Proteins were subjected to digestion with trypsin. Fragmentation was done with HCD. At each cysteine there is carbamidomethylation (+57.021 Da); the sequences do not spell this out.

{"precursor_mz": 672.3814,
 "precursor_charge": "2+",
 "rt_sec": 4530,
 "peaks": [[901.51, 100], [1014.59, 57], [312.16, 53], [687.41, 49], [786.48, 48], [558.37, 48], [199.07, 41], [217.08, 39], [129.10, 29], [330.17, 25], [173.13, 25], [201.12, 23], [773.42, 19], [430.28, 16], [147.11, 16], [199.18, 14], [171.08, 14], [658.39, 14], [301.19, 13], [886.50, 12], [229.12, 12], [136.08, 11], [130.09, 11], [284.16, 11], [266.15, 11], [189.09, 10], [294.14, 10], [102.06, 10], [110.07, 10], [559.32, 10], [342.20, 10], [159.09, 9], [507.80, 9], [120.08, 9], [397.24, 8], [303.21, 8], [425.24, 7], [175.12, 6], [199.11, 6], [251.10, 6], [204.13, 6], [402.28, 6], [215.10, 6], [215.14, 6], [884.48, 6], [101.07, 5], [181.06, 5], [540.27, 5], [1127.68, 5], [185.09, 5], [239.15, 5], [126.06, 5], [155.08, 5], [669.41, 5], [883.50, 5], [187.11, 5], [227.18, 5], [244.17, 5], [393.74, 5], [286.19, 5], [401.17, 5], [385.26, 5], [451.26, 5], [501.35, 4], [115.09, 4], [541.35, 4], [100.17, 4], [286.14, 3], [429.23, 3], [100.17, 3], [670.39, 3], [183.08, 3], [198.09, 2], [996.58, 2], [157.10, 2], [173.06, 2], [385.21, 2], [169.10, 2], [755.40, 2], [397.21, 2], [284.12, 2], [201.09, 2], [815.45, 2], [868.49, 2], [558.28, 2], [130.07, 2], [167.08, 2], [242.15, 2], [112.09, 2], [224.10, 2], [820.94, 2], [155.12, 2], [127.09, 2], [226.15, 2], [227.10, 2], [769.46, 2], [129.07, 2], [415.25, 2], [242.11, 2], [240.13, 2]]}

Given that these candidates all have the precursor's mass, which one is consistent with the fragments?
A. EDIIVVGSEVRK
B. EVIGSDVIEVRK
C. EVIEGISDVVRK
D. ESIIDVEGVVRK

D, ESIIDVEGVVRK.

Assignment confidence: secure
Explained peaks:
y1	147.11
y2	303.21
y3	402.28
y4	501.35
y5	558.37
y6	687.41
y7	786.48
y7++	393.74
y8	901.51
y8++	451.26
y9	1014.59
y9++	507.80
y10	1127.68
b2	217.08
b3	330.17
b5	558.28
y1-H2O	129.10
y1-NH3	130.09
y2-NH3	286.19
y3-NH3	385.26
y5-NH3	541.35
y6-H2O	669.41
y6-NH3	670.39
y7-NH3	769.46
y8-H2O	883.50
y8-NH3	884.48
y9-H2O	996.58
b2-H2O	199.07
b3-H2O	312.16
b4-H2O	425.24
b5-H2O	540.27
a1	102.06
a2	189.09
GV internal	157.10
SI-CO internal	173.13
DV-CO internal	187.11
II-CO internal	199.18
SI internal	201.12
DV internal	215.10
II internal	227.18
ID internal	229.12
VEG internal	286.14
IID internal	342.20
VEGV internal	385.21
DVEG internal	401.17
SIID internal	429.23
imm R-NH3	112.09